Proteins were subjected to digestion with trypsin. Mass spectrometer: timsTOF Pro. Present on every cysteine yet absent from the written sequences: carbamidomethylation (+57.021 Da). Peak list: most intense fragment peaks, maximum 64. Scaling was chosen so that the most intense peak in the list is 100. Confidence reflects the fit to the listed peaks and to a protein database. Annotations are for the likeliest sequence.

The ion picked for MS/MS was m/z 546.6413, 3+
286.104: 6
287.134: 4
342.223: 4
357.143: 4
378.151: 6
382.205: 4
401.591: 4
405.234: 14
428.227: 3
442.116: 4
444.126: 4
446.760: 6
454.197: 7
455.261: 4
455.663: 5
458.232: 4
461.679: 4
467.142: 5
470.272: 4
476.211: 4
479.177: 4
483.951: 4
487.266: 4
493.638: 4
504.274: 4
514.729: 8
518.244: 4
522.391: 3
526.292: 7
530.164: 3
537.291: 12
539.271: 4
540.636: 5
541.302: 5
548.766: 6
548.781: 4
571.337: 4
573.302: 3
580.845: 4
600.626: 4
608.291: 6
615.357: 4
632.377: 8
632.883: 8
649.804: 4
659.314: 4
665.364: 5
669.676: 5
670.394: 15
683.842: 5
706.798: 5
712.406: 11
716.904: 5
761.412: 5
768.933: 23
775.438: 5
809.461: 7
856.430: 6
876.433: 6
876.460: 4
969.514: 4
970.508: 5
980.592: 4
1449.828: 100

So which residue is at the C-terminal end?
Residue: arginine (R).

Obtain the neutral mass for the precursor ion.
That works out to 1636.902 Da: (m/z − 1.00728) × 3.

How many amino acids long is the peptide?
It has 15 residues.

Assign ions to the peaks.
b3-H2O 286.10, b4-H2O 357.14, b8 2+ 428.23, y13 3+ 483.95, precursor-H2O 3+ 540.64, y5 571.34, y11 2+ 632.38, y11 2+ 13C 632.88, b6 659.31, y6 670.39, y13-NH3 2+ 716.90, y14 2+ 768.93, y13 1449.83

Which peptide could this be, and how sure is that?
TSDAQRPVLVGNKPR, 98%